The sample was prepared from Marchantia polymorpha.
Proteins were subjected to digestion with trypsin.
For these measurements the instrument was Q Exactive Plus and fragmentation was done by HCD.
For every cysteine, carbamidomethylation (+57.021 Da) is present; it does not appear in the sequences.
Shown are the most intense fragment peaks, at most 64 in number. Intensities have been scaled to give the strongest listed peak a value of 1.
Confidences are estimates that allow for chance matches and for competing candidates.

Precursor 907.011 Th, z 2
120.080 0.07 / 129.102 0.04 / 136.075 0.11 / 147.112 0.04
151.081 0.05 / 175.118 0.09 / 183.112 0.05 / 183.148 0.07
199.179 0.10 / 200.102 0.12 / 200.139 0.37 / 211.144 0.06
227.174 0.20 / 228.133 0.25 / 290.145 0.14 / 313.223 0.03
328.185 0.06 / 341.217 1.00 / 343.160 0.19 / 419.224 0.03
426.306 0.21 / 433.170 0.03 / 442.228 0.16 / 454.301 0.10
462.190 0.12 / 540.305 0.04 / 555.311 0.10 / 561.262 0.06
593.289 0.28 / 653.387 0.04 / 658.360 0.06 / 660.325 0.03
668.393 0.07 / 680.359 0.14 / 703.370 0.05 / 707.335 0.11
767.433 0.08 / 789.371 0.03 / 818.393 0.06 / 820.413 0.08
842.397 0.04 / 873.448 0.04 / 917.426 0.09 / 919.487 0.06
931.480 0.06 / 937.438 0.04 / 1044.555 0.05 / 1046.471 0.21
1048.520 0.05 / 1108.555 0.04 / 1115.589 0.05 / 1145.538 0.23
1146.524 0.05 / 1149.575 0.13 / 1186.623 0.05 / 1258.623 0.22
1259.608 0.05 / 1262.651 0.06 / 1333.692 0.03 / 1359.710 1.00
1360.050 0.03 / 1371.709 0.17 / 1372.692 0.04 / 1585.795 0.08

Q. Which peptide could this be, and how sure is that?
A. LLNIPITEVINPGYEK, 99%

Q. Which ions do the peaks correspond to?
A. y1-H2O = 129.102 | immonium Y = 136.075 | y1 = 147.112 | internal-IP-CO = 183.148 | a2 = 199.179 | internal-LN-CO = 200.139 | internal-IP = 211.144 | b2 = 227.174 | internal-LN = 228.133 | a3 = 313.223 | b3 = 341.217 | a4 = 426.306 | b4 = 454.301 | y5 = 593.289 | internal-PITEVI = 653.387 | y12 2+ = 680.359 | y6 = 707.335 | y7 = 820.413 | y8 = 919.487 | y9 = 1048.520 | y10 = 1149.575 | y11 = 1262.651 | y12 = 1359.710

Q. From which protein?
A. J domain-containing protein (AXG93_1550s1170, A0A176WRH1), residues 492 to 507; number of other genes with the same peptide: 1.